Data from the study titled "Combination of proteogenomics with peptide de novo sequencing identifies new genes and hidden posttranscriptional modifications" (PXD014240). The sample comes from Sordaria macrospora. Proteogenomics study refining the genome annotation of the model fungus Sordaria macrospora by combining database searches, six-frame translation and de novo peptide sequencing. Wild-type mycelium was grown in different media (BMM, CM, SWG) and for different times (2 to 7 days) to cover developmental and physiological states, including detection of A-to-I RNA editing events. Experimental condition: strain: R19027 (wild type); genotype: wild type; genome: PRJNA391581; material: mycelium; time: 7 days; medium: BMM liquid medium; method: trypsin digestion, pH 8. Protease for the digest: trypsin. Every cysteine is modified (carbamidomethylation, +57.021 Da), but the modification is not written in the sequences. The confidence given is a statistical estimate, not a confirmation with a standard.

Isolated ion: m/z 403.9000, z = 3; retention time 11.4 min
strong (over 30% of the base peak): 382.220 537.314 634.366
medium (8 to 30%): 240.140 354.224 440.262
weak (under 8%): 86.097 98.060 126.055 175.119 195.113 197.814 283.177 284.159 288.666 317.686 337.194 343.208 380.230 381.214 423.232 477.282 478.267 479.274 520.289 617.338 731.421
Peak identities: 175.119 -> y1 +R, 343.208 -> y3 +PA, 440.262 -> y4 +P, 537.314 -> y5 +P, 634.366 -> y6 +P, 317.686 -> y6^2, 731.421 -> y7 +P, 382.220 -> b4, 479.274 -> b5 +P, 240.140 -> b5^2, 288.666 -> b6^2 +P, 337.194 -> b7^2 +P, 423.232 -> y4-NH3, 520.289 -> y5-NH3, 617.338 -> y6-NH3, 354.224 -> a4, 195.113 -> int. PP
Leading candidate: RGPAPPPPPPAR
Estimated probability: 0.99
Modifications: none; Molecular formula: C55H88N18O13; Calculated monoisotopic mass: 1208.6778 Da; Precursor mass error: +0.3 ppm; Intensity explained: 94%; Protein: Uncharacterized protein (SMACR_05207, A0A8S8ZTU8); Residues: 293-304; Order not fixed by the main ion series: R1-A4, P10-A11